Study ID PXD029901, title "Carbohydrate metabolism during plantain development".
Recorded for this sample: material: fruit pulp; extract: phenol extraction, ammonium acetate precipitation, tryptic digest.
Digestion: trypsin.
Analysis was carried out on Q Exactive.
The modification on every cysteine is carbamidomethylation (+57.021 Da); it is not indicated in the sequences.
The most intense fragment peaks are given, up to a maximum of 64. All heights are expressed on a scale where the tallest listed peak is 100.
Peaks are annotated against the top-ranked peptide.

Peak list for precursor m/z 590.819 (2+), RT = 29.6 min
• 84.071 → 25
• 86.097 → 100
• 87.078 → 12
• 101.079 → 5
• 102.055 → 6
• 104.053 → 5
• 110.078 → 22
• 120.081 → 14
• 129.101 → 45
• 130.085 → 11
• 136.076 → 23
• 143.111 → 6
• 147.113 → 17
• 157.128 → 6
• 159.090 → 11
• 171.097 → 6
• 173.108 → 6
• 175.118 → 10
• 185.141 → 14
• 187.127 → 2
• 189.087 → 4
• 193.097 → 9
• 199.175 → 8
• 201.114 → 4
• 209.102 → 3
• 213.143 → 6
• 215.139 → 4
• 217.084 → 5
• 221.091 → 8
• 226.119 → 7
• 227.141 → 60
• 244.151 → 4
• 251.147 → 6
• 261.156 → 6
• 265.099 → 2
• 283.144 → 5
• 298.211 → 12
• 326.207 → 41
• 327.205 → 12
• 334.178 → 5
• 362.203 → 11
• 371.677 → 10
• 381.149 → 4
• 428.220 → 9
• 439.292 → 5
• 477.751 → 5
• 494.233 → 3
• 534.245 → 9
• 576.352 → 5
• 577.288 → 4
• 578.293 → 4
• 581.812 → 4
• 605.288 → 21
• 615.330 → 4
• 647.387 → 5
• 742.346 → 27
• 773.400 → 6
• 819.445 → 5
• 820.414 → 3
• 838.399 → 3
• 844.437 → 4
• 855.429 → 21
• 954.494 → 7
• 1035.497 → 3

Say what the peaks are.
y1+ +K: 147.11
y2+ +N: 261.16
y3+ +T: 362.20
y5+ +GD: 534.25
y6+ +A: 605.29
y7+ +H: 742.35
y7++: 371.68
y8+ +L: 855.43
y8++: 428.22
y9+ +V: 954.49
y9++: 477.75
b2+ +[+42.0106]-AL: 227.14
b3+ +V: 326.21
b4+ +L: 439.29
b5+ +H: 576.35
b6+ +A: 647.39
b8+ +GD: 819.45
y1-H2O+: 129.10
y1-NH3+: 130.09
y8-NH3+: 838.40
a3+: 298.21
parent-H2O++: 581.81
int HA: 209.10
int HAGD: 381.15
L/I immonium: 86.10

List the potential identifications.
[+42.0106]-ALVLHAGDTNK
Chance of being right: 0.99

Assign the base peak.
Peak m/z 86.097 -> L/I immonium: the immonium ion of leucine or isoleucine.